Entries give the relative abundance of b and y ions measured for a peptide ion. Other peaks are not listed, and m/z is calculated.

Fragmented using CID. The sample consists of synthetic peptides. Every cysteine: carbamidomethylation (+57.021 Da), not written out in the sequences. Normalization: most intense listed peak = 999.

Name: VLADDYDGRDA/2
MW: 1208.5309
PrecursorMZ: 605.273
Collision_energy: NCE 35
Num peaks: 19
205.08 10 y2
213.16 180 b2
284.20 50 b3
361.18 20 y3
399.22 60 b4
418.20 110 y4
499.20 160 y9++
503.24 70 b9++
514.25 90 b5
533.23 190 y5
555.74 60 y10++
560.75 410 b10++
677.31 50 b6
696.29 190 y6
792.34 70 b7
811.32 160 y7
926.35 270 y8
997.39 999 y9
1005.46 40 b9

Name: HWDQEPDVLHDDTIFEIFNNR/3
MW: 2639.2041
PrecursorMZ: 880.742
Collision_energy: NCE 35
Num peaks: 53
275.64 71 y4++
289.16 36 y2
324.15 268 b2
332.18 89 y5++
397.17 36 b6++
403.20 125 y3
439.17 107 b3
454.68 54 b7++
470.24 107 y7++
504.21 107 b8++
526.78 54 y8++
550.27 571 y4
567.23 54 b4
577.30 54 y9++
629.29 89 b10++
634.82 125 y10++
663.36 321 y5
686.80 161 b11++
692.33 71 y11++
696.27 357 b5
744.31 410 b12++
760.86 428 y12++
792.40 375 y6
793.33 357 b6
794.84 535 b13++
817.40 660 y13++
851.38 339 b14++
866.94 535 y14++
908.35 250 b7
924.45 54 y15++
924.91 303 b15++
939.47 999 y7
972.98 214 y16++
989.43 339 b16++
1007.42 232 b8
1037.50 89 y17++
1045.98 250 b17++
1052.55 268 y8
1101.53 268 y18++
1119.51 357 b18++
1120.51 428 b9
1153.60 250 y9
1159.04 285 y19++
1176.53 107 b19++
1233.55 54 b20++
1252.08 321 y20++
1257.56 161 b10
1268.63 161 y10
1372.59 36 b11
1383.65 357 y11
1520.71 107 y12
1633.80 36 y13
1732.87 36 y14

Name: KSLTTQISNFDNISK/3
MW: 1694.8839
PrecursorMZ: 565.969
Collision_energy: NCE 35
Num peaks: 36
215.64 20 b4++
216.13 60 b2
231.14 10 y4++
234.14 270 y2
288.65 30 y5++
329.22 120 b3
330.19 130 b6++
347.23 70 y3
362.19 140 y6++
386.73 400 b7++
419.21 330 y7++
430.27 839 b4
461.27 130 y4
462.72 599 y8++
487.27 200 b9++
519.27 280 y9++
531.31 240 b5
560.80 200 b10++
576.30 869 y5
583.30 70 y10++
618.32 90 b11++
633.82 120 y11++
659.37 929 b6
675.34 90 b12++
684.34 50 y12++
723.37 999 y6
731.88 500 b13++
740.89 40 y13++
772.46 609 b7
775.40 290 b14++
784.40 60 y14++
837.41 839 y7
859.49 180 b8
924.44 609 y8
973.53 70 b9
1037.53 80 y9

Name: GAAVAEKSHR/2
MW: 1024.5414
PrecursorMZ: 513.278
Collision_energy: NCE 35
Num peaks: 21
175.12 140 y1
200.10 220 b3
299.17 120 b4
312.18 100 y2
328.68 30 y5++
364.20 190 y6++
370.21 80 b5
399.21 440 y3
413.73 420 y7++
426.22 20 b9++
449.25 509 y8++
484.77 100 y9++
499.25 180 b6
527.30 370 y4
627.35 40 b7
656.35 619 y5
714.38 60 b8
727.38 999 y6
826.45 100 y7
851.44 160 b9
897.49 30 y8

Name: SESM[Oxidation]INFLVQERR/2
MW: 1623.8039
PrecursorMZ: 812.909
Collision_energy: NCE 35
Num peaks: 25
304.11 12 b3
331.22 353 y2
400.74 12 y6++
451.15 12 b4
460.26 12 y3
474.27 24 y7++
531.30 49 y8++
564.23 24 b5
587.84 85 y9++
588.32 73 y4
661.36 37 y10++
678.28 49 b6
687.39 73 y5
704.87 999 y11++
725.85 37 b12++
769.39 134 y12++
800.47 49 y6
825.34 24 b7
938.43 37 b8
947.54 24 y7
1037.50 49 b9
1061.59 24 y8
1165.56 24 b10
1294.60 85 b11
1450.70 97 b12

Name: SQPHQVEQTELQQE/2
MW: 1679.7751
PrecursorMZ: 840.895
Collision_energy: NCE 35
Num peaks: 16
276.12 55 y2
404.18 185 y3
450.21 37 b4
582.77 55 b10++
639.31 111 b11++
646.30 74 y5
677.34 37 b6
703.34 314 b12++
733.35 37 y12++
797.38 37 y13++
806.38 351 b7
875.41 222 y7
1004.45 55 y8
1231.58 37 y10
1277.61 999 b11
1405.67 537 b12

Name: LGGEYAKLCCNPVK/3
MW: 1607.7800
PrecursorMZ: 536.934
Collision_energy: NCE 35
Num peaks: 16
171.11 30 b2
228.13 10 b3
357.18 40 b4
509.76 40 y8++
520.24 30 b5
545.28 80 y9++
617.31 20 y5
626.81 200 y10++
633.78 10 b11++
682.31 10 b12++
691.33 80 y11++
719.37 430 b7
731.84 10 b13++
748.36 999 y13++
777.34 20 y6
890.42 10 y7

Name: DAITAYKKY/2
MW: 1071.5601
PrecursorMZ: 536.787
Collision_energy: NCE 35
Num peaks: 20
182.08 80 y1
187.07 130 b2
300.16 200 b3
301.17 20 y4++
310.18 160 y2
336.69 30 y5++
387.21 130 y6++
401.20 160 b4
438.27 100 y3
443.76 569 y7++
446.25 40 b8++
472.24 80 b5
479.27 480 y8++
601.33 230 y4
635.30 100 b6
672.37 370 y5
763.40 20 b7
773.42 999 y6
886.50 80 y7
891.49 220 b8

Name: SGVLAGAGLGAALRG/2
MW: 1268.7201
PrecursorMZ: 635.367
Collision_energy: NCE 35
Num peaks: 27
232.14 40 y2
244.13 20 b3
329.21 130 y7++
345.22 70 y3
357.21 40 b4
416.26 140 y4
428.25 110 b5
457.26 70 y11++
485.27 40 b6
487.30 120 y5
513.81 30 y12++
544.32 430 y6
556.31 150 b7
563.34 30 y13++
591.85 40 y14++
597.85 999 b14++
613.33 110 b8
657.40 100 y7
714.43 400 y8
726.41 190 b9
783.44 70 b10
785.46 130 y9
842.48 500 y10
854.47 90 b11
913.52 320 y11
925.51 50 b12
1038.59 70 b13